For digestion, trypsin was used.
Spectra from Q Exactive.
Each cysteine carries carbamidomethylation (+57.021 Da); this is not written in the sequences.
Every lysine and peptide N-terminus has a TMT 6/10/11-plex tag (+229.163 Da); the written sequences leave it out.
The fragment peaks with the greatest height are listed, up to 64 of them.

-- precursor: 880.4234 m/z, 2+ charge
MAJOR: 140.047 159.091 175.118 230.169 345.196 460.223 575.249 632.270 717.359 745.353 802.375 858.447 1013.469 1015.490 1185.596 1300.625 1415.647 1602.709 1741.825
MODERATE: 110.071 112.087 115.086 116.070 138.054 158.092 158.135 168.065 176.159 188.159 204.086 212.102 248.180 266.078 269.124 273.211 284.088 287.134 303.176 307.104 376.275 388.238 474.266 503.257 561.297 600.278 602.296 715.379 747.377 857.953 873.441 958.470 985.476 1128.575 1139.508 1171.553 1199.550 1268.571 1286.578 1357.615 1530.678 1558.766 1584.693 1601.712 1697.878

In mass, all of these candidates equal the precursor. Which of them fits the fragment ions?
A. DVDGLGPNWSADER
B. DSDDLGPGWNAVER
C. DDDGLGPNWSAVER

DDDGLGPNWSAVER, option C.

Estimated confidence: confident
Fragment annotation: 175.118 [y1], 474.266 [y4], 561.297 [y5], 747.377 [y6], 958.470 [y8], 1015.490 [y9], 1128.575 [y10], 1185.596 [y11], 1300.625 [y12], 1415.647 [y13], 345.196 [b1], 460.223 [b2], 575.249 [b3], 632.270 [b4], 745.353 [b5], 802.375 [b6], 1013.469 [b8], 1199.550 [b9], 1286.578 [b10], 1357.615 [b11], 158.092 [y1-NH3], 287.134 [y2-NH3], 1268.571 [b10-H2O], 717.359 [a5], 985.476 [a8], 1171.553 [a9], 212.102 [PN internal], 269.124 [GPN internal], 112.087 [immonium R-NH3], 159.091 [immonium W], 230.169 [whole tag]